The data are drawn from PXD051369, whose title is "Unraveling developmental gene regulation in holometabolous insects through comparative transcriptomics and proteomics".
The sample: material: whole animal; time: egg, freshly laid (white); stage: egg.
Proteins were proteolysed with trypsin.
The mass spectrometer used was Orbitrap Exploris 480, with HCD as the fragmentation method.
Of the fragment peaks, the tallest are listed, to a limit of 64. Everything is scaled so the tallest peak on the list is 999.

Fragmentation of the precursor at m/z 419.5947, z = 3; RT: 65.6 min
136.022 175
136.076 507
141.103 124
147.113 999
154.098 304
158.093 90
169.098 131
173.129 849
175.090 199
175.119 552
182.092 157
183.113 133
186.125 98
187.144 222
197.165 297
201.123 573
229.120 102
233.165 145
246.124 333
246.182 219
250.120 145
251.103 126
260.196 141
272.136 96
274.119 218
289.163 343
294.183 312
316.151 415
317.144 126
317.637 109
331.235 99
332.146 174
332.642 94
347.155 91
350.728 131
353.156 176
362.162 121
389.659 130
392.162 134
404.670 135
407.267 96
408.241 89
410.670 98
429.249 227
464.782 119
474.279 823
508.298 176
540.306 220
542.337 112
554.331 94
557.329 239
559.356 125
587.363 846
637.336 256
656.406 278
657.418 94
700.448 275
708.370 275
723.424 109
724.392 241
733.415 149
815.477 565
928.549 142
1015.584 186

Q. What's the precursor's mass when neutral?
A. The m/z less the proton mass (1.00728), all multiplied by 3, is 1255.762 Da.

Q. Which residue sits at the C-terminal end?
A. R (arginine).

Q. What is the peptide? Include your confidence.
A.
1. KISLDILK[Carbamidomethyl]NR (probable, 90%)

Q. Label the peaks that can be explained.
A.
| m/z | ion |
|---|---|
| 175.119 | y1 |
| 289.163 | y2 |
| 474.279 | y3 |
| 587.363 | y4 |
| 294.183 | y4++ |
| 700.448 | y5 |
| 350.728 | y5++ |
| 815.477 | y6 |
| 408.241 | y6++ |
| 928.549 | y7 |
| 464.782 | y7++ |
| 1015.584 | y8 |
| 508.298 | y8++ |
| 557.329 | b5 |
| 158.093 | y1-NH3 |
| 272.136 | y2-NH3 |
| 540.306 | b5-NH3 |
| 316.151 | SLD internal |

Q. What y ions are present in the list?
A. y1, y2, y3, y4, y5, y6, y7 and y8.